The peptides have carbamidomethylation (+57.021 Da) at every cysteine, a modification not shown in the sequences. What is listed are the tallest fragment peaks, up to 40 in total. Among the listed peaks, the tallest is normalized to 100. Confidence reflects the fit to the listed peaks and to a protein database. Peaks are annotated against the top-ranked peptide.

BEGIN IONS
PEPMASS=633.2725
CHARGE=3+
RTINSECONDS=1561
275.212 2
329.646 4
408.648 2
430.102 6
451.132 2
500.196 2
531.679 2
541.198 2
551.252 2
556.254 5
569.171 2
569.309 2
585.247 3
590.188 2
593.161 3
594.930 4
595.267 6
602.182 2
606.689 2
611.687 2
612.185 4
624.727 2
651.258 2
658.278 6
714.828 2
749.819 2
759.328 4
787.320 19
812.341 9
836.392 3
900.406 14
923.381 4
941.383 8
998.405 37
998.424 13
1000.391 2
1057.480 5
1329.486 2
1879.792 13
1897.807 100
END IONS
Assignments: 1897.81 -> precursor+; 998.41 -> y7+; 787.32 -> b6+; 900.41 -> b7+; 812.34 -> y5+; 941.38 -> y6+; 595.27 -> y13+++ 13C; 658.28 -> b5+; 430.10 -> internal GEY[Phospho]; 556.25 -> y8++; 329.65 -> b5++; 594.93 -> y13+++; 923.38 -> y6-H2O+; 759.33 -> a6+; 593.16 -> internal GEY[Phospho]Y; 275.21 -> y2+; 569.31 -> y4+; 1329.49 -> b10+; 749.82 -> y11++
Interpretation: DQREEELGEY[Phospho]YMKK, probability 95%
Chemical formula: C78H121N20O31PS; Calculated monoisotopic mass: 1896.7965 Da; Cleavages seen: 9 of 13; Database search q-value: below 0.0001; Protein: Transcription elongation factor SPT5 (SUPT5H, O00267); Location: 131-144; Neutral mass: 1896.796 Da

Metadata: Sample species: Homo sapiens. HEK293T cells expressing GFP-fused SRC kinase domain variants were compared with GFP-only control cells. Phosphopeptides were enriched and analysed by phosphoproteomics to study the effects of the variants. Peptides were produced with trypsin as the protease.